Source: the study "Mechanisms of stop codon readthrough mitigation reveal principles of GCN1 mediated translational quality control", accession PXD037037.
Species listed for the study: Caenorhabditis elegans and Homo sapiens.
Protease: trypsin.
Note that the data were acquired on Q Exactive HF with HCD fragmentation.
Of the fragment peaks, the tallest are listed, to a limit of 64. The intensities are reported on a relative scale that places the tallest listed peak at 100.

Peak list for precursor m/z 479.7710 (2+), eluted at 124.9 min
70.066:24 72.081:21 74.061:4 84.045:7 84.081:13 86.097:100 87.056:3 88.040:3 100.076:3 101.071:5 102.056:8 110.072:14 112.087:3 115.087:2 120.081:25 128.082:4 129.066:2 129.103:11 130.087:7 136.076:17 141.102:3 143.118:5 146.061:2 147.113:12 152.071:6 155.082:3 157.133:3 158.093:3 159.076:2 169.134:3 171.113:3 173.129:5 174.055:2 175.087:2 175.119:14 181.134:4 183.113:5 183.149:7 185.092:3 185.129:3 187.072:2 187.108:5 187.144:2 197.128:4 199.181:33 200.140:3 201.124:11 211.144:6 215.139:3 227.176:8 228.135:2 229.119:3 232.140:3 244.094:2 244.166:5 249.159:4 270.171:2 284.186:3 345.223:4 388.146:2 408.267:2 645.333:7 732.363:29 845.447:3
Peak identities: 84.045 is imm(E-H2O), 86.097 is imm(L/I), 87.056 is imm(N), 102.056 is imm(E), 112.087 is imm(R-NH3), 158.093 is y1-NH3+, 175.119 is y1+, 199.181 is a2+, 227.176 is b2+, 232.140 is y2+, 345.223 is y3+, 388.146 is int SGNE, 645.333 is y6+, 732.363 is y7+, 845.447 is y8+
Leading candidate: LLSGNEIGR
Confidence: confident
Theoretical neutral mass: 957.5243 Da
Mass error: +3.2 ppm
Matched intensity: 44%
Bonds covered: 6 of 8
Taxon: Caenorhabditis elegans
Precursor neutral mass: 957.527 Da
Cleavage: one end was not made by the enzyme
Order not shown by the fragments: G4-E6